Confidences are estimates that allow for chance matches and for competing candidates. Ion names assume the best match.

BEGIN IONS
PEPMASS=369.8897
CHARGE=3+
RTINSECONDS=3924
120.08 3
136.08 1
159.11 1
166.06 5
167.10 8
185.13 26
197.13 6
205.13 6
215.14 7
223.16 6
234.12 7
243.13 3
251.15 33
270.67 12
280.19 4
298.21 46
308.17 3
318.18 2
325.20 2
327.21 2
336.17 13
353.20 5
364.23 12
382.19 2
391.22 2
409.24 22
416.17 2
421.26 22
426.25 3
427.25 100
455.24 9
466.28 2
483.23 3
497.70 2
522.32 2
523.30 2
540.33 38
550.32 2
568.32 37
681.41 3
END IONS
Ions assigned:
- y(1) +R[Label:13C(6)15N(4)], 185.13
- y(2) +I, 298.21
- y(3) +E, 427.25
- y(4) +I, 540.33
- y(4)^2, 270.67
- b(2) +LH, 251.15
- b(3) +L, 364.23
- b(4) +G, 421.26
- b(5) +F, 568.32
- b(6) +I, 681.41
- y(3)-H2O, 409.24
- y(3)-H2O^2, 205.13
- y(4)-H2O, 522.32
- b(5)-H2O, 550.32
- a(2), 223.16
- int. IE-CO, 215.14
- int. IE, 243.13
- int. HLG, 308.17
- int. LGF, 318.18
- int. HLGF, 455.24
- imm(F), 120.08
Sequence: LHLGFIEIR[Label:13C(6)15N(4)]
Confidence: firm
Mods: a heavy SILAC label on R9
Chemical formula: C46[13C]6H84N10[15N]4O12
Bond coverage: 7 of 8
Organism: Homo sapiens

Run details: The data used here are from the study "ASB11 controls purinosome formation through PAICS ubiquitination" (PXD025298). Organism(s): Homo sapiens. Experimental condition: material: kidney cells; treatment: proteasome inhibitor MG132; dose: 1 mM; time: 16 hours; medium: SILAC DMEM with 10% dialyzed fetal bovine serum; extract: K-ε-GG ubiquitin remnant peptide enrichment; method: SILAC (heavy Arg10/Lys6 vs light), Orbitrap Elite; silac mix: ASB11 overexpression (heavy) vs empty vector (light). enzyme=trypsin. Fragmentation = HCD.